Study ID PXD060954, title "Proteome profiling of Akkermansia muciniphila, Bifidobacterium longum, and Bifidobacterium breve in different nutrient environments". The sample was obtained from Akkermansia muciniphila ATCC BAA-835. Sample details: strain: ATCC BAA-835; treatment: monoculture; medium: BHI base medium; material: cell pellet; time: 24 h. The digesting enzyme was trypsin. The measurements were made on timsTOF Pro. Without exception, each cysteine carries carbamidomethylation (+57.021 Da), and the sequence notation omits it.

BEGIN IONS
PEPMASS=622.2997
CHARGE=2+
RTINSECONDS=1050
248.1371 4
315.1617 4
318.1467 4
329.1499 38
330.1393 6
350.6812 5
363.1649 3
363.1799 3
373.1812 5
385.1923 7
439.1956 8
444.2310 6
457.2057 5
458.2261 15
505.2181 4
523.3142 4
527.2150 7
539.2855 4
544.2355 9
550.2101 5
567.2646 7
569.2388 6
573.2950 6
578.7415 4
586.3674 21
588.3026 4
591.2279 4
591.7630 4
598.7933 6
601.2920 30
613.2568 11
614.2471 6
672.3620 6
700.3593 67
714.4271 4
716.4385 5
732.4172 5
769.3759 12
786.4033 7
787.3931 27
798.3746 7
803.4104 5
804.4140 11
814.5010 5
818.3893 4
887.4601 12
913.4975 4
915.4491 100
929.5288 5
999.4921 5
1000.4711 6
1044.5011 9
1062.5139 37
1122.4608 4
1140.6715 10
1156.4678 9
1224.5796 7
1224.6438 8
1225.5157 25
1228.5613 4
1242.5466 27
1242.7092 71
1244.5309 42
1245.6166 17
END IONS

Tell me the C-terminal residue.
Y, that is, tyrosine.

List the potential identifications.
TDRDIVSQFY
Est. probability: 99%
Other possibilities: none close

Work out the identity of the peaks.
b8 (915.4491), b6 (700.3593), y2 (329.1499), b9 (1062.5139), b5 (601.2920), b7 (787.3931), b8^2+ (458.2261), b7-18 (769.3759), b9-18 (1044.5011), y4 (544.2355), y3-18 (439.1956), y4-17 (527.2150), b7-18^2+ (385.1923), a5 (573.2950), a6 (672.3620), y3 (457.2057), b3 (373.1812), b6^2+ (350.6812), internal SQF (363.1649)